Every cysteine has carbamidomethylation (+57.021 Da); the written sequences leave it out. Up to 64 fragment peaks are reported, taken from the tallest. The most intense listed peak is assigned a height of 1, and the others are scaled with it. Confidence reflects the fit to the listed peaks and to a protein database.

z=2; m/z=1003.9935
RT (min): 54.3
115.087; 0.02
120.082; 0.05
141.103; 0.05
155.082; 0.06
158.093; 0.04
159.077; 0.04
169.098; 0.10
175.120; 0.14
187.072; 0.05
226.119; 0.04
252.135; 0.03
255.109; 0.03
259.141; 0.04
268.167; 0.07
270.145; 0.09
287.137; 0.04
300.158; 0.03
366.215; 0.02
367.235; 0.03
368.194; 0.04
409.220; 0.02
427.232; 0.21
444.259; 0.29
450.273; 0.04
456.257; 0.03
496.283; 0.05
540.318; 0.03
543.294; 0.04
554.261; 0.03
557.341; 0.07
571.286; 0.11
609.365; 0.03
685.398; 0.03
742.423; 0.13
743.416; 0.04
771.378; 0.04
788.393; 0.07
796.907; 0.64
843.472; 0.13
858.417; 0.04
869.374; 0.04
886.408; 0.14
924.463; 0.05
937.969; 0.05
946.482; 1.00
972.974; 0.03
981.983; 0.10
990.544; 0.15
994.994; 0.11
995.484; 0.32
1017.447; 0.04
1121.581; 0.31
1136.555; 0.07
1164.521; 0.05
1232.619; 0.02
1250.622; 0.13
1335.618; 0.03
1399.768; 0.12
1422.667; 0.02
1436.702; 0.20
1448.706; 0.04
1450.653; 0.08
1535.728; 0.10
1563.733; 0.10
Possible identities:
1. DALDRWEMFTGQLPATR [99%]
Modified residues: none | Elemental formula: C88H135N25O27S | Theoretical neutral mass: 2005.9680 Da | Share of listed intensity explained: 85% | Bond coverage: 14 of 16 | Precursor neutral mass: 2005.972 Da
What each peak is: 175.120 = y1, 444.259 = y4, 557.341 = y5, 685.398 = y6, 742.423 = y7, 843.472 = y8, 990.544 = y9, 1121.581 = y10, 1250.622 = y11, 1436.702 = y12, 796.907 = y13++, 946.482 = y16++, 187.072 = b2, 300.158 = b3, 571.286 = b5, 886.408 = b7, 1017.447 = b8, 1164.521 = b9, 1450.653 = b12, 1563.733 = b13, 158.093 = y1-NH3, 259.141 = y2-NH3, 427.232 = y4-NH3, 540.318 = y5-NH3, 1232.619 = y11-H2O, 788.393 = y13-NH3++, 937.969 = y16-NH3++, 554.261 = b5-NH3, 869.374 = b7-NH3, 159.077 = a2, 543.294 = a5, 858.417 = a7, 1535.728 = a13, 994.994 = precursor-H2O++, 995.484 = precursor-NH3++, 141.103 = internal PA-CO, 169.098 = internal PA, 252.135 = internal PAT-H2O, 270.145 = internal PAT, 287.137 = internal TGQ, 456.257 = internal ALDR, 120.082 = imm. F

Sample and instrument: Sample species: Homo sapiens. The fragmentation method was HCD.